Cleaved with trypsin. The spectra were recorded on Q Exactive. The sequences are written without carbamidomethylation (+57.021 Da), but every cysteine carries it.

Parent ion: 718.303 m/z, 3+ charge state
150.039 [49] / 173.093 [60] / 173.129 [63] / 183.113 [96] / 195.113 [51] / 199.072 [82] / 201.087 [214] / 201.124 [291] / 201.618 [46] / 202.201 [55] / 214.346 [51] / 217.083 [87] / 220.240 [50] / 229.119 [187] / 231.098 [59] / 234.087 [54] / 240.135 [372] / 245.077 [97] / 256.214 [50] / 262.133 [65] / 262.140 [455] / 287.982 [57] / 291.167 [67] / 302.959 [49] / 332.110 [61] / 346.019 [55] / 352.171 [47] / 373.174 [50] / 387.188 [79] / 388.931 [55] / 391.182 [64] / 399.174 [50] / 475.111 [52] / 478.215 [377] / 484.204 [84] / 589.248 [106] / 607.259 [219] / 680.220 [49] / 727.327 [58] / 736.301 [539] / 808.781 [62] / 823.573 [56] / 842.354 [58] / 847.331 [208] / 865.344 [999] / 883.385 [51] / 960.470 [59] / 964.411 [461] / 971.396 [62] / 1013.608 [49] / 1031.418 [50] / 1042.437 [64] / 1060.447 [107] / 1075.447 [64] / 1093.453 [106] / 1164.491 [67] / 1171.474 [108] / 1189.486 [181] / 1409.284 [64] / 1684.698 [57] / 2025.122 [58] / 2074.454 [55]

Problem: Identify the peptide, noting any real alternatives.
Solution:
* EKEDKDDEAEVEEESEDK	near certain, 99%

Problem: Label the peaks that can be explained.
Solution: 865.344: y_7, 736.301: y_6, 964.411: y_8, 262.140: y_2, 478.215: y_4, 240.135: b_2-H2O, 201.124: int EV-CO, 607.259: y_5, 201.087: int EA, 847.331: y_7-H2O, 229.119: int EV, 1189.486: b_10, 1171.474: b_10-H2O, 1060.447: b_9, 589.248: y_5-H2O, 1093.453: y_9, 245.077: int ED, 217.083: int ES, 484.204: b_4-H2O, 199.072: int ES-H2O, 387.188: b_3, 1164.491: y_10, 391.182: y_3, 1075.447: y_9-H2O, 1042.437: b_9-H2O, 971.396: b_8-H2O, 332.110: int SED, 173.093: int EA-CO, 231.098: y_4-NH3 2+, 842.354: b_7-H2O, 727.327: b_6-H2O, 373.174: b_6 2+

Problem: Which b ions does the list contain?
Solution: b3, b6, b9 and b10.

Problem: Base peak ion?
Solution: For m/z 865.344, the assignment is y_7: the last 7 residues (EEESEDK), charge 1+.

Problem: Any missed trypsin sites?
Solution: The chain stayed uncut after K2 and K5, which makes 2.